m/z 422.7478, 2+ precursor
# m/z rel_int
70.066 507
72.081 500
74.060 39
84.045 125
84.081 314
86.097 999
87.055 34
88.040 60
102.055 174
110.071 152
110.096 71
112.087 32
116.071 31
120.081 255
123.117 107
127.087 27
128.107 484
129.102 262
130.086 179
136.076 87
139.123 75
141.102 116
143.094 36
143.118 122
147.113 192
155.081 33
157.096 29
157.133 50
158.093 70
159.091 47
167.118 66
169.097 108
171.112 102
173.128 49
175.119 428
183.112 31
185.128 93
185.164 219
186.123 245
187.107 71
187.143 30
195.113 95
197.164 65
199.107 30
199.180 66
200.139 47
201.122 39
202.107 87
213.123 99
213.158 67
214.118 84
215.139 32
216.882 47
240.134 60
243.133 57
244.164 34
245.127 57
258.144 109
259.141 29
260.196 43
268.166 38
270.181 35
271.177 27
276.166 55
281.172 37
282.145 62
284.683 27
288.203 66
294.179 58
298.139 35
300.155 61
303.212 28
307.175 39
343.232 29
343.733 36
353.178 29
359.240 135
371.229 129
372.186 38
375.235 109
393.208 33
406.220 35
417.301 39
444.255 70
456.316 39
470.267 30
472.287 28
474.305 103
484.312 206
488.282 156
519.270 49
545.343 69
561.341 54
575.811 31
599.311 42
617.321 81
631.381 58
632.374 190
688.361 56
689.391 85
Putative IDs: {"(ac)-LGSAVVTR": 0.85, "another sequence or form": 0.15}
Calculated monoisotopic mass: 843.4814 Da
Mass error: -0.4 ppm
Intensity explained: 39%
Backbone bonds with an ion: 7 of 7
Species: Mus musculus
Peak assignments: 72.08: imm. V, 74.06: imm. T, 86.10: imm. L/I, 112.09: imm. R-NH3, 128.11: a1, 158.09: y1-NH3, 175.12: y1, 185.13: a2, 195.11: b2-H2O, 213.12: b2, 240.13: SAV-H2O internal, 258.14: SAV internal, 259.14: y2-NH3, 270.18: AVV internal, 276.17: y2, 282.15: b3-H2O, 300.16: b3, 353.18: b4-H2O, 371.23: AVVT internal, 375.24: y3, 470.27: b5, 474.31: y4, 545.34: y5, 632.37: y6, 689.39: y7

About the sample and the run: organism=Mus musculus. Recorded for this sample: strain: C57BL/6; material: jejunum enterocytes. The digest was prepared with trypsin. Method used for fragmentation: HCD.